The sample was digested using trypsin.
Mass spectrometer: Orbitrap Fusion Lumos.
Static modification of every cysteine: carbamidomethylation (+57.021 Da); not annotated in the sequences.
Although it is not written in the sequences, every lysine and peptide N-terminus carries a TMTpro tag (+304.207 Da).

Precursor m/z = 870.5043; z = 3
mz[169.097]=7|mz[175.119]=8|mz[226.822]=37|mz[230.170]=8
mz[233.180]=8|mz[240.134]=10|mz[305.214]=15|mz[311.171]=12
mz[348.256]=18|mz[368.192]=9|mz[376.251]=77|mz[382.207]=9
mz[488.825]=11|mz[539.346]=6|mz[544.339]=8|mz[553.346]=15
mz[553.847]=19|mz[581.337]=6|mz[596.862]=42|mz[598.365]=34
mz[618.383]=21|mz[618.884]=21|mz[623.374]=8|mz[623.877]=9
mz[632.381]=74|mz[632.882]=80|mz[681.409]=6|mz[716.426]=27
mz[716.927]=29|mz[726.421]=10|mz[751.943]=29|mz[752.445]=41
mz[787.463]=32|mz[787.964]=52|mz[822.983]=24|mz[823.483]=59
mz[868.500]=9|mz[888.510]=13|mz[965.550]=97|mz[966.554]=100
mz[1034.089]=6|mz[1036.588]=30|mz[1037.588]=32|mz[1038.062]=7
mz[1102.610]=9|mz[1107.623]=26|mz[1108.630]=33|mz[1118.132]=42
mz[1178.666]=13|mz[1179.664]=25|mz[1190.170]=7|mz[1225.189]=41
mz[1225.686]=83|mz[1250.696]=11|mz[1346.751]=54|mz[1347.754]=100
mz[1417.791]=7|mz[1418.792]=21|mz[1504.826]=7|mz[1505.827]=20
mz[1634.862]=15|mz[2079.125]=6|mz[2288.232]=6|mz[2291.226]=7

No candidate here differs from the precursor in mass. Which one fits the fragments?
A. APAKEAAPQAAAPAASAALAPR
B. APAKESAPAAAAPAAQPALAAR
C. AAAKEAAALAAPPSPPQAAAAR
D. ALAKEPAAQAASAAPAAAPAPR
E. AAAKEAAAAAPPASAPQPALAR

It is B, APAKESAPAAAAPAAQPALAAR. Number of matched b and y ions: 7 for A, 21 for B, 2 for C, 2 for D and 4 for E.

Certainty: confident, 99%
Fragment matches: y10 isotope at 966.554, y10 at 965.550, b7 2+ isotope at 632.882, b1 at 376.251, b7 2+ at 632.381, y15 at 1346.751, b11 2+ isotope at 787.964, b6 2+ at 596.862, b10 2+ isotope at 752.445, y6 at 598.365, y21-H2O 2+ at 1108.630, y11 isotope at 1037.588, b11 2+ at 787.463, y11 at 1036.588, b9 2+ isotope at 716.927, b10 2+ at 751.943, b9 2+ at 716.426, y12 at 1107.623, b12 2+ at 822.983, b5 2+ isotope at 553.847, a1 at 348.256, whole tag at 305.214, b5 2+ at 553.346, y13 at 1178.666, internal PAKESA at 888.510, internal APAA at 311.171, b4 2+ at 488.825, internal APA at 240.134, y7 at 726.421, internal PAAQ at 368.192, internal PAAAA at 382.207, y9 at 868.500, b7-H2O 2+ isotope at 623.877, y1 at 175.119, b3 at 544.339, b7-H2O 2+ at 623.374, y16 at 1417.791, internal PA at 169.097, y17 at 1504.826, y6-NH3 at 581.337